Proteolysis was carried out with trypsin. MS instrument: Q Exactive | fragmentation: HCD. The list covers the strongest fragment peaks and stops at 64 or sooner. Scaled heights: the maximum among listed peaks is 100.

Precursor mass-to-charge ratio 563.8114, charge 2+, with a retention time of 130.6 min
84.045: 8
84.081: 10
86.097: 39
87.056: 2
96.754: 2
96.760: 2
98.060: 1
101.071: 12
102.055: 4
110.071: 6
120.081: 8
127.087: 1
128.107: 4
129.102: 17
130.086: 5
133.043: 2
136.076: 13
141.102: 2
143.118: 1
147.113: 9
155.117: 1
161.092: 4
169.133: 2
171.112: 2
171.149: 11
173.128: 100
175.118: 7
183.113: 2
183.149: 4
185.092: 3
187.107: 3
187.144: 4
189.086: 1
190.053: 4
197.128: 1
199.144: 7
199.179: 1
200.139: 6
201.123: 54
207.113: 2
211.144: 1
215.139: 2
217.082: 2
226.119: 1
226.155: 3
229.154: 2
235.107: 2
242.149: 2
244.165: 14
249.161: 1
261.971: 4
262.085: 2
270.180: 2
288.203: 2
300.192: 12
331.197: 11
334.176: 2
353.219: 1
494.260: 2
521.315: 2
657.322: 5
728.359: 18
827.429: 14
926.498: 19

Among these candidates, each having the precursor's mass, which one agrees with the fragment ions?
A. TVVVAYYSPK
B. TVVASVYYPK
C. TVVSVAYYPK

(A)
Count the b and y ions that match: 10 for A, 6 for B and 6 for C.

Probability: 99%
Fragment assignments: 147.113 [y1], 244.165 [y2], 331.197 [y3], 494.260 [y4], 657.322 [y5], 728.359 [y6], 827.429 [y7], 926.498 [y8], 201.123 [b2], 300.192 [b3], 129.102 [y1-H2O], 130.086 [y1-NH3], 226.155 [y2-H2O], 183.113 [b2-H2O], 173.128 [a2], 143.118 [int(VA-CO)], 171.112 [int(VA)], 171.149 [int(VV-CO)], 185.092 [int(SP)], 199.144 [int(VV)], 207.113 [int(AY-CO)], 235.107 [int(AY)], 270.180 [int(VVA)], 334.176 [int(VAY)], 84.081 [imm K-NH3], 136.076 [imm Y]